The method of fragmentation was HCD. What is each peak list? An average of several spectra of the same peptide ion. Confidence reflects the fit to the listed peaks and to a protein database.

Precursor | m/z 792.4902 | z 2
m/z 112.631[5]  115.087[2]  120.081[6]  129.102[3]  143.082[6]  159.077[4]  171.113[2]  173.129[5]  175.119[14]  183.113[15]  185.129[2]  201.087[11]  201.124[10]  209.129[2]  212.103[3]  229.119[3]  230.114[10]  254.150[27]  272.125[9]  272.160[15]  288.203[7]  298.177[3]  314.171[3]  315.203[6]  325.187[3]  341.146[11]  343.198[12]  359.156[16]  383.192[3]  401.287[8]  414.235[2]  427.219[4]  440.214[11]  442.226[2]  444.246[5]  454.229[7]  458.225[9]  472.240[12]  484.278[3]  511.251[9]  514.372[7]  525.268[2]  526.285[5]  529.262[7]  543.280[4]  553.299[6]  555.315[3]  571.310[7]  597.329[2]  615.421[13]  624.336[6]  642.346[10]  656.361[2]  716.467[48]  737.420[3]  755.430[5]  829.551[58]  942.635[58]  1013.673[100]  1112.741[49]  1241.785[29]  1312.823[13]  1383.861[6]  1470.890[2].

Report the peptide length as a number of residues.
The peptide has 15 residues.

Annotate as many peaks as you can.
115.087  internal AA-CO
143.082  internal AA
159.077  internal SA
171.113  internal VA
173.129  a2
175.119  y1
183.113  b2-H2O
185.129  internal AL
201.087  internal AE
201.124  b2
212.103  internal SAA-H2O
229.119  internal EV
230.114  internal SAA
254.150  b3-H2O
272.125  internal AAE
272.160  b3
288.203  y2
315.203  a4
325.187  b4-H2O
343.198  b4
359.156  internal SAAE
401.287  y3
444.246  a5
454.229  b5-H2O
472.240  b5
514.372  y4
553.299  b6-H2O
571.310  b6
615.421  y5
624.336  b7-H2O
642.346  b7
716.467  y6
737.420  b8-H2O
755.430  b8
829.551  y7
942.635  y8
1013.673  y9
1112.741  y10
1241.785  y11
1312.823  y12
1383.861  y13
1470.890  y14

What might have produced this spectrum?
LSAAEVALITTLLLR
Assignment confidence: secure
Lower-ranked matches: none

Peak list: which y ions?
y1, y2, y3, y4, y5, y6, y7, y8, y9, y10, y11, y12, y13 and y14.

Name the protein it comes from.
UPF0502 protein YceH (yceH, P29217), residues 95 to 109.

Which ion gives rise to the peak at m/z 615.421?
mz=615.421; ion=y5; description=the last 5 residues (TLLLR), charge 1+

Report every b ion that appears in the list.
b2, b3, b4, b5, b6, b7 and b8.